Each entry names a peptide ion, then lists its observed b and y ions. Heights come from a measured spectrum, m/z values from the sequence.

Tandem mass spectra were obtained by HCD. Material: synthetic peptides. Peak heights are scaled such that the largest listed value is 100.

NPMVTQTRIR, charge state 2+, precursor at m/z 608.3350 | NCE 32
[175.119, 66] [y1],
[212.103, 40] [b2],
[288.203, 13] [y2],
[343.143, 53] [b3],
[387.733, 4] [y6²⁺],
[437.267, 7] [y7²⁺],
[442.212, 18] [b4],
[444.304, 4] [y3],
[464.737, 2] [b8²⁺],
[502.787, 22] [y8²⁺],
[545.352, 9] [y4],
[551.313, 100] [y9²⁺],
[673.410, 8] [y5],
[774.458, 44] [y6],
[873.526, 31] [y7],
[928.467, 13] [b8],
[1004.567, 13] [y8],
[1041.551, 19] [b9]

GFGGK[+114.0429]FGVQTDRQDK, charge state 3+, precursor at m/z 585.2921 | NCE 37
[147.113, 100] [y1],
[205.097, 68] [b2],
[523.765, 25] [y9²⁺],
[546.299, 55] [y4],
[561.278, 24] [b5],
[597.299, 74] [y10²⁺],
[661.326, 31] [y5],
[708.346, 25] [b6],
[718.368, 45] [y11²⁺],
[746.879, 25] [y12²⁺],
[762.374, 76] [y6],
[775.390, 43] [y13²⁺],
[890.433, 83] [y7],
[1046.522, 98] [y9],
[1193.591, 79] [y10]

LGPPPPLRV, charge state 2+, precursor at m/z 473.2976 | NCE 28
[171.113, 2] [b2],
[268.166, 3] [b3],
[291.192, 11] [y5²⁺],
[339.719, 30] [y6²⁺],
[365.218, 2] [b4],
[388.245, 100] [y7²⁺],
[416.756, 3] [y8²⁺],
[484.324, 4] [y4],
[581.377, 30] [y5],
[678.430, 55] [y6],
[775.482, 5] [y7],
[832.504, 4] [y8]

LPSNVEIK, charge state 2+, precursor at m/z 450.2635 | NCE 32
[147.113, 15] [y1],
[211.144, 5] [b2],
[260.197, 24] [y2],
[389.239, 7] [y3],
[393.721, 100] [y7²⁺],
[488.308, 5] [y4],
[511.287, 1] [b5],
[602.351, 13] [y5],
[640.330, 8] [b6],
[689.383, 60] [y6],
[786.436, 43] [y7]

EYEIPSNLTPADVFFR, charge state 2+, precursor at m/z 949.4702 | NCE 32
[175.119, 3] [y1],
[293.113, 25] [b2],
[322.187, 2] [y2],
[422.156, 44] [b3],
[469.256, 4] [y3],
[535.240, 2] [b4],
[568.324, 21] [y4],
[682.354, 6] [y12²⁺],
[683.351, 2] [y5],
[738.896, 2] [y13²⁺],
[851.441, 44] [y7],
[952.489, 22] [y8],
[1065.573, 8] [y9],
[1179.616, 5] [y10],
[1266.648, 8] [y11],
[1363.700, 100] [y12],
[1476.785, 2] [y13]

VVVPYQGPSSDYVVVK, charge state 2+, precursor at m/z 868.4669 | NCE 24
[147.113, 1] [y1],
[199.144, 14] [b2],
[246.181, 2] [y2],
[298.213, 5] [b3],
[345.250, 1] [y3],
[589.806, 2] [y11²⁺],
[671.338, 1] [y12²⁺],
[686.387, 2] [b6],
[719.864, 100] [y13²⁺],
[743.409, 1] [b7],
[769.398, 22] [y14²⁺],
[993.525, 5] [y9],
[1050.547, 12] [y10],
[1178.605, 3] [y11],
[1292.616, 1] [b12],
[1341.668, 1] [y12],
[1438.721, 17] [y13]

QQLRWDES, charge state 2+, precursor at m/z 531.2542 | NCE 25
[106.050, 62] [y1],
[235.092, 21] [y2],
[257.124, 26] [b2],
[350.119, 8] [y3],
[478.733, 48] [b7²⁺],
[526.310, 14] [b4],
[536.199, 15] [y4],
[692.300, 64] [y5],
[712.389, 11] [b5],
[805.384, 100] [y6],
[827.416, 21] [b6],
[933.442, 17] [y7],
[956.458, 14] [b7]

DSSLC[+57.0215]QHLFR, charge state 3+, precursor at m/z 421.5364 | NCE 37
[175.119, 100] [y1],
[203.066, 12] [b2],
[286.669, 21] [y4²⁺],
[322.187, 48] [y2],
[430.713, 34] [y6²⁺],
[435.271, 59] [y3],
[487.255, 11] [y7²⁺],
[530.771, 3] [y8²⁺],
[572.330, 64] [y4],
[700.389, 37] [y5],
[860.420, 48] [y6],
[973.504, 3] [y7]

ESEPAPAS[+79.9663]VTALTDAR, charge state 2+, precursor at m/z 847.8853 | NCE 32
[175.119, 20] [y1],
[217.082, 10] [b2],
[246.156, 69] [y2],
[346.124, 16] [b3],
[361.183, 10] [y3],
[443.177, 6] [b4],
[462.231, 24] [y4],
[514.214, 12] [b5],
[575.315, 27] [y5],
[591.282, 100] [y11²⁺],
[646.352, 30] [y6],
[675.327, 45] [y13²⁺],
[747.400, 76] [y7],
[846.468, 21] [y8],
[1013.466, 18] [y9],
[1181.556, 58] [y11],
[1349.646, 10] [y13]

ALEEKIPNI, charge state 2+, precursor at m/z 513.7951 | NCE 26
[132.102, 16] [y1],
[185.128, 76] [b2],
[246.145, 7] [y2],
[314.171, 10] [b3],
[343.198, 70] [y3],
[391.226, 2] [b7²⁺],
[421.735, 5] [y7²⁺],
[443.214, 6] [b4],
[448.248, 5] [b8²⁺],
[456.282, 7] [y4],
[478.277, 12] [y8²⁺],
[571.309, 10] [b5],
[584.377, 13] [y5],
[684.393, 49] [b6],
[713.419, 36] [y6],
[781.445, 5] [b7],
[842.462, 100] [y7],
[895.488, 19] [b8],
[955.546, 2] [y8]

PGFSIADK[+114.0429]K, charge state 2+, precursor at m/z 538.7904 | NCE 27
[147.113, 21] [y1],
[155.081, 66] [b2],
[302.150, 41] [b3],
[389.182, 32] [b4],
[389.251, 87] [y2],
[461.753, 8] [y7²⁺],
[502.266, 12] [b5],
[504.278, 34] [y3],
[573.303, 8] [b6],
[575.315, 86] [y4],
[688.399, 36] [y5],
[775.431, 91] [y6],
[922.499, 55] [y7],
[930.468, 14] [b8],
[979.521, 100] [y8]

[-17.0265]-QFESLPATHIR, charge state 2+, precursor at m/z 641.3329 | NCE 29
[175.119, 3] [y1],
[259.108, 11] [b2],
[288.203, 2] [y2],
[347.703, 20] [y6²⁺],
[388.150, 12] [b3],
[404.245, 3] [y7²⁺],
[425.262, 4] [y3],
[447.761, 2] [y8²⁺],
[475.182, 18] [b4],
[512.283, 1] [y9²⁺],
[526.310, 5] [y4],
[588.266, 1] [b5],
[597.347, 5] [y5],
[694.399, 100] [y6],
[807.484, 4] [y7],
[894.516, 4] [y8]

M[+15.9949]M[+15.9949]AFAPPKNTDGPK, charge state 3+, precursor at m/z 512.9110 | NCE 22
[147.113, 2] [y1],
[244.166, 1] [y2],
[295.078, 15] [b2],
[301.187, 26] [y3],
[366.115, 4] [b3],
[428.730, 3] [y8²⁺],
[453.714, 3] [b8²⁺],
[477.256, 42] [y9²⁺],
[512.775, 100] [y10²⁺],
[517.262, 1] [y5],
[584.221, 18] [b5],
[586.309, 55] [y11²⁺],
[618.773, 19] [b11²⁺],
[621.828, 68] [y12²⁺],
[631.305, 11] [y6],
[681.273, 2] [b6],
[695.345, 11] [y13²⁺],
[759.400, 3] [y7],
[856.452, 8] [y8],
[953.505, 1] [y9]